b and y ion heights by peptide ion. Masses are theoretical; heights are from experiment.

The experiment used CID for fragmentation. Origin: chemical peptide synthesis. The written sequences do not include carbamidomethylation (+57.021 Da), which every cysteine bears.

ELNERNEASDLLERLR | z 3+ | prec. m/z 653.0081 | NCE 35
<peaks>
    222.656 10 [y3²⁺]
    288.203 2 [y2]
    343.719 2 [y5²⁺]
    400.261 100 [y6²⁺]
    444.304 2 [y3]
    457.775 2 [y7²⁺]
    501.291 3 [y8²⁺]
    536.809 25 [y9²⁺]
    573.347 4 [y4]
    579.755 3 [b10²⁺]
    601.330 5 [y10²⁺]
    636.297 2 [b11²⁺]
    642.321 3 [b5]
    658.352 3 [y11²⁺]
    686.431 4 [y5]
    736.402 3 [y12²⁺]
    756.363 2 [b6]
    757.360 1 [b13²⁺]
    799.515 3 [y6]
    835.411 17 [b14²⁺]
    857.945 2 [y14²⁺]
    885.406 11 [b7]
    891.953 17 [b15²⁺]
    956.443 2 [b8]
    1043.475 1 [b9]
    1158.502 32 [b10]
    1271.586 2 [b11]
    1513.713 3 [b13]
</peaks>

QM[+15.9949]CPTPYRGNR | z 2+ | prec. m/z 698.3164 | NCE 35
<peaks>
    480.754 33 [y8²⁺]
    560.769 100 [y9²⁺]
    634.232 33 [b5]
    1221.514 33 [b10]
</peaks>

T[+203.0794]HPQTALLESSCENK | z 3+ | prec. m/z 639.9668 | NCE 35
<peaks>
    261.156 13 [y2]
    275.618 2 [y4²⁺]
    362.650 6 [y6²⁺]
    384.680 2 [b5²⁺]
    390.198 13 [y3]
    420.198 6 [b6²⁺]
    427.171 9 [y7²⁺]
    442.193 5 [b2]
    476.740 24 [b7²⁺]
    483.713 23 [y8²⁺]
    533.282 49 [b8²⁺]
    539.246 25 [b3]
    540.255 17 [y9²⁺]
    550.229 33 [y4]
    575.774 6 [y10²⁺]
    597.804 45 [b9²⁺]
    626.298 10 [y11²⁺]
    667.305 10 [b4]
    684.836 8 [b11²⁺]
    690.327 3 [y12²⁺]
    724.293 100 [y6]
    738.854 5 [y13²⁺]
    764.851 9 [b12²⁺]
    768.352 5 [b5]
    807.383 4 [y14²⁺]
    829.372 25 [b13²⁺]
    839.389 24 [b6]
    853.336 72 [y7]
    886.394 39 [b14²⁺]
    952.473 41 [b7]
    966.420 16 [y8]
    1065.557 9 [b8]
    1079.504 15 [y9]
    1150.541 2 [y10]
    1194.600 3 [b9]
</peaks>

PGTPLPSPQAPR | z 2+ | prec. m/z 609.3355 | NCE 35
<peaks>
    256.129 15 [b3]
    272.172 3 [y2]
    343.209 3 [y3]
    376.706 15 [y7²⁺]
    466.266 26 [b5]
    481.775 24 [y9²⁺]
    532.298 13 [y10²⁺]
    560.809 1 [y11²⁺]
    563.319 4 [b6]
    568.320 9 [y5]
    650.351 1 [b7]
    655.352 3 [y6]
    752.405 100 [y7]
    865.489 4 [y8]
    946.499 4 [b10]
    962.542 49 [y9]
</peaks>

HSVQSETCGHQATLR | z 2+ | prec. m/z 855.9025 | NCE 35
<peaks>
    288.203 5 [y2]
    324.167 3 [b3]
    389.251 17 [y3]
    452.225 13 [b4]
    460.288 21 [y4]
    471.732 3 [y8²⁺]
    522.256 4 [y9²⁺]
    539.257 8 [b5]
    586.777 16 [y10²⁺]
    588.346 28 [y5]
    626.262 17 [b11²⁺]
    630.294 12 [y11²⁺]
    668.300 16 [b6]
    694.323 4 [y12²⁺]
    712.305 5 [b13²⁺]
    725.405 19 [y6]
    743.857 55 [y13²⁺]
    768.847 13 [b14²⁺]
    769.348 17 [b7]
    782.427 39 [y7]
    787.373 100 [y14²⁺]
    929.378 17 [b8]
    942.457 45 [y8]
    986.400 15 [b9]
    1043.505 59 [y9]
    1123.458 15 [b10]
    1172.548 28 [y10]
    1251.517 15 [b11]
    1259.580 76 [y11]
    1322.554 4 [b12]
    1387.638 45 [y12]
    1486.707 35 [y13]
    1536.686 8 [b14]
    1573.739 7 [y14]
</peaks>

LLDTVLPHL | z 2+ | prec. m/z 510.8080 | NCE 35
<peaks>
    227.175 32 [b2]
    269.161 9 [y2]
    342.202 15 [b3]
    366.214 34 [y3]
    397.724 1 [y7²⁺]
    443.250 14 [b4]
    445.261 6 [b8²⁺]
    454.266 2 [y8²⁺]
    479.298 73 [y4]
    542.318 41 [b5]
    578.366 20 [y5]
    655.403 19 [b6]
    679.414 18 [y6]
    794.441 100 [y7]
    907.525 3 [y8]
</peaks>

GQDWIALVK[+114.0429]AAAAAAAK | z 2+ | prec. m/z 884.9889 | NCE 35
<peaks>
    289.187 5 [y3]
    301.114 5 [b3]
    322.690 3 [y8²⁺]
    360.224 9 [y4]
    431.261 15 [y5]
    487.194 16 [b4]
    493.293 3 [y10²⁺]
    502.298 26 [y6]
    549.835 1 [y11²⁺]
    563.306 2 [b9²⁺]
    573.336 30 [y7]
    585.354 9 [y12²⁺]
    598.825 13 [b10²⁺]
    600.278 22 [b5]
    634.343 4 [b11²⁺]
    641.896 12 [y13²⁺]
    644.373 50 [y8]
    669.862 5 [b12²⁺]
    671.315 20 [b6]
    705.380 6 [b13²⁺]
    734.935 27 [y14²⁺]
    740.899 23 [b14²⁺]
    776.418 5 [b15²⁺]
    784.399 28 [b7]
    792.449 27 [y15²⁺]
    811.936 15 [b16²⁺]
    856.478 33 [y16²⁺]
    985.579 69 [y10]
    1098.663 59 [y11]
    1125.605 18 [b9]
    1169.700 100 [y12]
    1196.642 15 [b10]
    1267.679 7 [b11]
    1282.784 25 [y13]
    1338.716 10 [b12]
    1409.754 7 [b13]
    1468.863 1 [y14]
    1480.791 10 [b14]
    1551.828 10 [b15]
    1622.865 5 [b16]
</peaks>

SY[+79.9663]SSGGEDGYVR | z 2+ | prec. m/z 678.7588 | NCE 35
<peaks>
    274.187 19 [y2]
    331.069 58 [b2]
    369.674 2 [y6²⁺]
    418.101 37 [b3]
    437.251 9 [y3]
    470.212 1 [y9²⁺]
    494.272 32 [y4]
    505.133 10 [b4]
    513.728 3 [y10²⁺]
    562.154 7 [b5]
    609.299 46 [y5]
    619.176 8 [b6]
    635.243 12 [y11²⁺]
    738.342 14 [y6]
    748.219 13 [b7]
    795.363 39 [y7]
    852.385 63 [y8]
    863.245 20 [b8]
    920.267 4 [b9]
    939.417 56 [y9]
    1026.449 100 [y10]
    1083.330 16 [b10]
    1182.399 13 [b11]
</peaks>

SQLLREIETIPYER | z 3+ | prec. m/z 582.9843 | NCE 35
<peaks>
    216.098 2 [b2]
    282.642 8 [y4²⁺]
    329.182 1 [b3]
    339.184 1 [y5²⁺]
    420.751 4 [b7²⁺]
    454.230 1 [y7²⁺]
    467.225 2 [y3]
    485.272 6 [b8²⁺]
    535.796 26 [b9²⁺]
    564.278 100 [y4]
    592.338 10 [b10²⁺]
    598.367 3 [b5]
    677.362 2 [y5]
    709.886 2 [y11²⁺]
    727.410 2 [b6]
    766.428 10 [y12²⁺]
    778.409 5 [y6]
    840.494 3 [b7]
    907.452 3 [y7]
    969.536 3 [b8]
    1070.584 6 [b9]
    1183.668 3 [b10]
</peaks>

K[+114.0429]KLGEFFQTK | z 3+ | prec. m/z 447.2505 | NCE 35
<peaks>
    335.698 5 [b5²⁺]
    409.232 24 [b6²⁺]
    428.714 100 [y7²⁺]
    485.256 1 [y8²⁺]
    523.287 5 [y4]
    549.303 2 [y9²⁺]
    670.388 4 [b5]
</peaks>

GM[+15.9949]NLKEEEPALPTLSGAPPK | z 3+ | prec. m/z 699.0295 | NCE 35
<peaks>
    244.166 2 [y2]
    341.218 21 [y3]
    412.255 1 [y4]
    432.191 2 [b4]
    434.250 24 [y9²⁺]
    469.277 6 [y5]
    474.211 2 [b8²⁺]
    490.792 10 [y10²⁺]
    522.737 3 [b9²⁺]
    526.311 1 [y11²⁺]
    556.309 8 [y6]
    558.255 18 [b10²⁺]
    560.286 3 [b5]
    574.837 22 [y12²⁺]
    614.798 100 [b11²⁺]
    639.359 2 [y13²⁺]
    663.324 5 [b12²⁺]
    669.393 8 [y7]
    713.848 4 [b13²⁺]
    770.441 10 [y8]
    813.906 9 [b15²⁺]
    818.371 2 [b7]
    832.449 2 [y16²⁺]
    842.417 5 [b16²⁺]
    867.493 80 [y9]
    877.935 68 [b17²⁺]
    926.461 7 [b18²⁺]
    947.414 15 [b8]
    974.988 2 [b19²⁺]
    980.578 4 [y10]
    1051.615 1 [y11]
    1115.504 6 [b10]
    1148.667 2 [y12]
    1228.588 15 [b11]
</peaks>